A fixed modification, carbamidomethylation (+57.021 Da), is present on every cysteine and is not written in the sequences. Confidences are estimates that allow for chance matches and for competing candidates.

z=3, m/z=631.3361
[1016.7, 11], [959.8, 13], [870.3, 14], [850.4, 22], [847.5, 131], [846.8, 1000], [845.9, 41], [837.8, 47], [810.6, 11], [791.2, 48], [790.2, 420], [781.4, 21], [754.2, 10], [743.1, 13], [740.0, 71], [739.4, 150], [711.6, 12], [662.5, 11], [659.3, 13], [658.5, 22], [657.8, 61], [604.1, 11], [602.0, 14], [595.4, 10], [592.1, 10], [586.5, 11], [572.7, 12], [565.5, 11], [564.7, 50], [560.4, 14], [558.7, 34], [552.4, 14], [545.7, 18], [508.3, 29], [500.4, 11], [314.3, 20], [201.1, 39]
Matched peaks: 201.1 -> b2 | 508.3 -> y7^2 | 564.7 -> y13^3 | 657.8 -> y10^2 | 739.4 -> y11^2 | 790.2 -> y12^2 | 846.8 -> y13^2
Proposed sequence: SIITYVVTYYHYFSK(+8)
P(correct): 0.99
Error: +11.5 ppm | Matched intensity: 71% | Species: Mus musculus | Precursor neutral mass: 1890.986 Da

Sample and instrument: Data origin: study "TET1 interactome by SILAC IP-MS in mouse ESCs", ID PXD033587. The sample comes from Mus musculus. Peptides were produced with trypsin as the protease. MS2 spectra: CID, acquired on LTQ Orbitrap Velos. Low-resolution MS/MS; allow 0.5 m/z on fragment masses.